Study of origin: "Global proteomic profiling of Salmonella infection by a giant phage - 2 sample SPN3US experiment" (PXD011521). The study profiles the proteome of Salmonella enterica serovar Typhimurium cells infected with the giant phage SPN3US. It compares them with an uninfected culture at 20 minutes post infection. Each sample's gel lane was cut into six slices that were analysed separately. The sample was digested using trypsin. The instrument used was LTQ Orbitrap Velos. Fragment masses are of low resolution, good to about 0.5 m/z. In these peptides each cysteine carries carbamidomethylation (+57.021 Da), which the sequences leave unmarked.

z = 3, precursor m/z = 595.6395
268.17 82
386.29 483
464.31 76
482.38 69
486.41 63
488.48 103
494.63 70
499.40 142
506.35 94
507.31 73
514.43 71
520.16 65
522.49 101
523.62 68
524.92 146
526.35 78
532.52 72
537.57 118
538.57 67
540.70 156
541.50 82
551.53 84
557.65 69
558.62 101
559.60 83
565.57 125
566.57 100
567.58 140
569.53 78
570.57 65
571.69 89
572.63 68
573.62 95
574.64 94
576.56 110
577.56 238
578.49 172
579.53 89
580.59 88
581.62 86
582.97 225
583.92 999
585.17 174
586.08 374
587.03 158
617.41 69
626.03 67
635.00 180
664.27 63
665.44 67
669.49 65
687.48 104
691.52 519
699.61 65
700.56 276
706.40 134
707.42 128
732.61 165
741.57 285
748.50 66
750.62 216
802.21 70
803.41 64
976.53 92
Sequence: ATLPDSANVASASTIPNR
P(correct): 90%
Other possibilities: none in contention
Mods: none
Share of listed intensity explained: 26%
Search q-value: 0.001
Precursor neutral mass: 1783.897 Da
Order not fixed by the main ion series: A1-L3, P4-A7, N8-S11, S13-T14, P16-R18
Explained peaks:
* 386.29 = y3
* 499.40 = y4
* 687.48 = y6
* 565.57 = y11 2+
* 750.62 = y15 2+
* 514.43 = b11 2+
* 700.56 = b15 2+
* 482.38 = y4-NH3
* 669.49 = y6-H2O
* 268.17 = b3-H2O
* 635.00 = b14-H2O 2+
* 691.52 = b15-H2O 2+